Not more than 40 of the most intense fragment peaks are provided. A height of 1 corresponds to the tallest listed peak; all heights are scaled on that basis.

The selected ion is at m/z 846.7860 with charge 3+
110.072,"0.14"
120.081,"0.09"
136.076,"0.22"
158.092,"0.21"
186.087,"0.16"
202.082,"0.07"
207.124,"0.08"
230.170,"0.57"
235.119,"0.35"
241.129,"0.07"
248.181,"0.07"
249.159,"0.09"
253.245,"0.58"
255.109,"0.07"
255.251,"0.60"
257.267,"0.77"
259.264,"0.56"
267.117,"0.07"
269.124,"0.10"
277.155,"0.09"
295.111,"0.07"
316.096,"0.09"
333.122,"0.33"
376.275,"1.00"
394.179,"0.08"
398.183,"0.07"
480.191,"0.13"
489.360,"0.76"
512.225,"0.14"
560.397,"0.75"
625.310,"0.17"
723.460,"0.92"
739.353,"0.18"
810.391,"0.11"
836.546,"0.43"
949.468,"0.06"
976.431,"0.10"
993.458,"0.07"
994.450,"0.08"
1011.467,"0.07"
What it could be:
- NAM[Oxidation]FVPHYNLNANSIIYALK[TMT6plex] | 90%
PTMs: oxidation on M3 and a TMT 6/10/11-plex tag on K20
Formula: C114[13C]4H181N28[15N]O31S
Mass error: +2.3 ppm
Cleavages seen: 9 of 19
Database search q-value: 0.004
Stretches of unproven order: N1-A2, V5-Y8, N9-I15
Assignments: 376.275 (y1); 489.360 (y2); 560.397 (y3); 723.460 (y4); 836.546 (y5); 186.087 (b2); 333.122 (b3); 480.191 (b4); 976.431 (b8); 269.124 (b3-CH4SO); 316.096 (b3-NH3); 398.183 (b7-H2O²⁺); 158.092 (a2); 202.082 (NS internal); 207.124 (PH-CO internal); 235.119 (PH internal); 249.159 (IY-CO internal); 267.117 (M[Oxidation]F-CO internal); 277.155 (IY internal); 295.111 (M[Oxidation]F internal); 394.179 (M[Oxidation]FV internal); 512.225 (PHYN internal); 625.310 (PHYNL internal); 739.353 (PHYNLN internal); 110.072 (imm(H)); 120.081 (imm(F)); 136.076 (imm(Y)); 230.170 (intact tag)

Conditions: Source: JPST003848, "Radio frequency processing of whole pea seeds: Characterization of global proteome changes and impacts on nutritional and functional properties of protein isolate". The sample under study is from Lathyrus oleraceus subsp. oleraceus. Peptides were generated by digestion with trypsin. Spectrometer: Q Exactive.